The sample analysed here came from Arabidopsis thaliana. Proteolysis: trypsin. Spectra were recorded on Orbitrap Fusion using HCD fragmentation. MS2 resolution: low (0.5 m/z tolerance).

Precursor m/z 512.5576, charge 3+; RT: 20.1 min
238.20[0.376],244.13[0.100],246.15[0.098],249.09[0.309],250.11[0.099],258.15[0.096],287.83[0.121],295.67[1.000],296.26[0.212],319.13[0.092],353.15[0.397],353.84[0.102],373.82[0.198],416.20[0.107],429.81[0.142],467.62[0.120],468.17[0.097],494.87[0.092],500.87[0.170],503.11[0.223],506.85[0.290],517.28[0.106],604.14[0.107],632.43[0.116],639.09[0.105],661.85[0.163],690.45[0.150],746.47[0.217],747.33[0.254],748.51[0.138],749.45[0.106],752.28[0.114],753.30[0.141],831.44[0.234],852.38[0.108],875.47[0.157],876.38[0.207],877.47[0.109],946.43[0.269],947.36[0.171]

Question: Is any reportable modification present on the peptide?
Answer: None.

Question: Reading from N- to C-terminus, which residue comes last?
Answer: Arginine, written R.

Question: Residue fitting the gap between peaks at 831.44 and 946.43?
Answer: Gap 114.99: aspartate (D), residue mass 115.03.

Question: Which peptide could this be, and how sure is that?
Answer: GRDSWGGDDDRGSR
Confidence: very high, 99%

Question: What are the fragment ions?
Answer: 295.67 (y5++) | 353.15 (y6++) | 238.20 (y4++) | 506.85 (p-H2O+++) | 946.43 (b9+) | 831.44 (b8+) | 947.36 (b9+ iso1) | 661.85 (y12++) | 467.62 (y9++) | 604.14 (y11++) | 416.20 (b4+ or b8++) | 244.13 (y2-H2O+) | 319.13 (y3+)

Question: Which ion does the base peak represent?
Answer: That's y5++ at m/z 295.67, in other words the last 5 residues (DRGSR), charge 2+.

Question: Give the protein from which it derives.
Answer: DEAD-box ATP-dependent RNA helicase 3, chloroplastic (RH3, Q8L7S8), residues 670 to 683 (not unique: other genes encoding it, 2).